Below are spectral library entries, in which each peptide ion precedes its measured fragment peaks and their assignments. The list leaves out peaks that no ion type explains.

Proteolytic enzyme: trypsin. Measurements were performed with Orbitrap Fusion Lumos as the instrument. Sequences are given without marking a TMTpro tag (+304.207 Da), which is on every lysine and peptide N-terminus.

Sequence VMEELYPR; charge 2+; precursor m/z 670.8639
136.075	246	imm(Y)
175.118	151	y1
255.145	539	y2-NH3
272.171	383	y2
305.214	111	cleaved tag
376.289	149	a1
390.132	163	MEE internal
404.282	363	b1
418.208	152	y3-NH3
435.234	186	y3
503.216	100	MEEL internal
535.323	174	b2
548.318	642	y4
636.371	56	a3
661.858	59	prec-H2O++
664.365	295	b3
677.360	451	y5
765.416	102	a4
793.407	999	b4
806.403	111	y6
878.496	112	a5
906.491	626	b5
937.442	405	y7
1041.557	81	a6
1069.553	267	b6
Certainty: 99%

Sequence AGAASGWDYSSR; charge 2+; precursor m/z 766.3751
159.091	40	imm(W)
175.119	55	y1
245.123	53	y2-NH3
262.150	41	y2
305.213	69	cleaved tag
332.156	48	y3-NH3
348.255	81	a1
349.182	53	y3
359.134	40	GWD internal
376.250	146	b1
433.273	84	b2
476.312	38	a3
495.221	40	y4-NH3
504.308	97	b3
512.245	999	y4
575.347	93	b4
610.244	37	y5-NH3
662.376	111	b5
719.399	107	b6
757.370	97	prec-H2O++
870.373	50	y7
957.399	101	y8
1020.503	379	b8
1028.438	120	y9
1099.468	76	y10
1156.503	210	y11
Certainty: 99%

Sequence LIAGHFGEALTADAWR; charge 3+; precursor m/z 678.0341
110.071	701	imm(H)
305.215	136	cleaved tag
398.752	495	b5++
418.297	336	b1
432.234	407	y3
472.286	85	b6++
500.800	169	b7++
531.381	219	b2
565.320	386	b8++
600.837	206	b9++
602.418	295	b3
618.300	99	y5
659.440	999	b4
719.346	161	y6
832.432	224	y7
903.464	238	y8
1032.510	100	y9
1071.522	85	y10-H2O
1089.531	652	y10
1236.600	503	y11
1501.715	62	y14
Certainty: 99%

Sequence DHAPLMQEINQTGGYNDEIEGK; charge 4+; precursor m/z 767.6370
136.075	155	imm(Y)
230.077	55	ND internal
243.109	52	NQ internal
245.077	54	DE internal
278.113	43	YN internal
279.154	39	b2++
305.215	84	cleaved tag
310.190	57	y3-H2O++
314.672	122	b3++
359.119	67	NDE internal
363.199	96	b4++
393.140	51	YND internal
419.741	217	b5++
451.319	264	y1
470.241	41	PLMQ internal
485.262	116	b6++
508.341	939	y2
549.290	275	b7++
557.299	188	b2
613.811	683	b8++
619.372	133	y3-H2O
628.336	508	b3
637.383	999	y3
670.353	300	b9++
727.375	192	b10++
750.465	204	y4
791.400	216	b11++
832.923	64	b12-H2O++
833.423	97	b12-H2O++ iso1
838.473	116	b5
841.924	74	b12++
861.500	43	y5-H2O
879.510	42	y5
890.436	63	b14-NH3++
898.948	98	b14++
969.514	142	b6
994.532	43	y6
1095.017	49	b17++
1097.568	37	b7
1226.620	74	b8
1339.701	95	b9
1453.744	44	b10
Certainty: 99%

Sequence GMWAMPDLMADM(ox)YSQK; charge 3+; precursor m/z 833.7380
213.087	414	PD internal
245.131	40	LM internal
263.069	118	DM(ox) internal
305.214	92	cleaved tag
318.113	72	MAD internal
326.170	258	PDL internal
334.106	105	ADM(ox) internal
344.126	85	MPD internal
362.235	79	b1
426.130	28	DM(ox)Y internal
451.319	618	y1
457.210	83	MPDL internal
493.276	172	b2
561.366	57	y2-H2O
562.352	72	y2-NH3
579.377	301	y2
643.274	130	PDLMAD internal
648.401	41	y3-H2O
649.386	57	y3-NH3
651.363	50	a3
666.409	559	y3
679.355	305	b3
750.390	918	b4
812.445	59	y4-NH3
829.474	210	y4
853.437	75	a5
881.431	999	b5
912.515	43	y5-CH4SO
1027.537	76	y6-CH4SO
1091.534	44	y6
1092.533	59	y6 iso1
1093.517	216	b7
1094.512	238	b7 iso1
1098.577	91	y7-CH4SO
1206.599	117	b8
1229.616	39	y8-CH4SO
Certainty: 95%